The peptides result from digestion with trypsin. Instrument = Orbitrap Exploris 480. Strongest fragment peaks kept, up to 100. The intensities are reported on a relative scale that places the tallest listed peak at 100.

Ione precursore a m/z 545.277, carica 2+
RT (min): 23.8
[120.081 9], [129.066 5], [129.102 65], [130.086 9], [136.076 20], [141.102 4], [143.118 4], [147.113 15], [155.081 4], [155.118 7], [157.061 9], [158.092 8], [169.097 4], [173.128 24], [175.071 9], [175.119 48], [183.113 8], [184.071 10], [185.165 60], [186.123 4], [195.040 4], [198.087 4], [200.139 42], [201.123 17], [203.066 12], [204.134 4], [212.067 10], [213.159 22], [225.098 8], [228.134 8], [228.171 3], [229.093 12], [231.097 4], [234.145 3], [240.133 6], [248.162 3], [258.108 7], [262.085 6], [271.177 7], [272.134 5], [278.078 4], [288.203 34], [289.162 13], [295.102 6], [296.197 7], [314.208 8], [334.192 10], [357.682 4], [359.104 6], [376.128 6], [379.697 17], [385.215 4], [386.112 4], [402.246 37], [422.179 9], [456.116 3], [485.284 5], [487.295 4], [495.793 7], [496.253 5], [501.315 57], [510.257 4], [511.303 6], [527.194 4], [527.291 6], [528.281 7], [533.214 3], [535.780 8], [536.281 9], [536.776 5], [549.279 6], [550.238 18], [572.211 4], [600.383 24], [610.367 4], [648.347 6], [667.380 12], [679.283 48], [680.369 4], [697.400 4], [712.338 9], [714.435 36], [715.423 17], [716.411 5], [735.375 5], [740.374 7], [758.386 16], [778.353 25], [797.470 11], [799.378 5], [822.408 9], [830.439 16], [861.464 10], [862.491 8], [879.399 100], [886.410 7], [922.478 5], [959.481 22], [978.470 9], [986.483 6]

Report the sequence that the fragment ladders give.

The uncharged mass of the precursor at m/z 545.277 (2+) is 1088.539 Da.

y series | from C-terminus | start H2O + H+ (19.018):
y1 175.119: +156.101 = R
y2 289.162: +114.043 = N
y3 402.246: +113.084 = L/I
y4 501.315: +99.069 = V
y5 600.383: +99.068 = V
y7 861.464: +261.081 = maybe C(+57.02) + T, or M(+15.99) + N; order not shown
From the final y ion to the full peptide (MH+): 228.08 = maybe M + P, or N + N; order not shown

b ions: N-terminus first, starting mass one proton (1.007):
b2 229.093: +228.086 = maybe M + P, or N + N; order not shown
b3 376.128: +147.035 = M(+15.99)

Across the two ladders, b 376.128 to the complement of y 600.383: 114.04 = N

Combined: {228.086}M[+15.9949]NVVLNR. These steps give only the mass of each gap. Mass does not tell L from I, so L stands for either.

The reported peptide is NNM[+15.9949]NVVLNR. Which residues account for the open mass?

Gap 228.086 -> NN (228.086)
The peptide's calculated mass is 1088.540 Da.

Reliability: 99%
Interpreted peaks:
* 158.092 = y1-NH3
* 175.119 = y1
* 212.067 = b2-NH3
* 229.093 = b2
* 272.134 = y2-NH3
* 289.162 = y2
* 359.104 = b3-NH3
* 376.128 = b3
* 385.215 = y3-NH3
* 402.246 = y3
* 501.315 = y4
* 572.211 = b5-NH3
* 600.383 = y5
* 697.400 = y6-NH3
* 861.464 = y7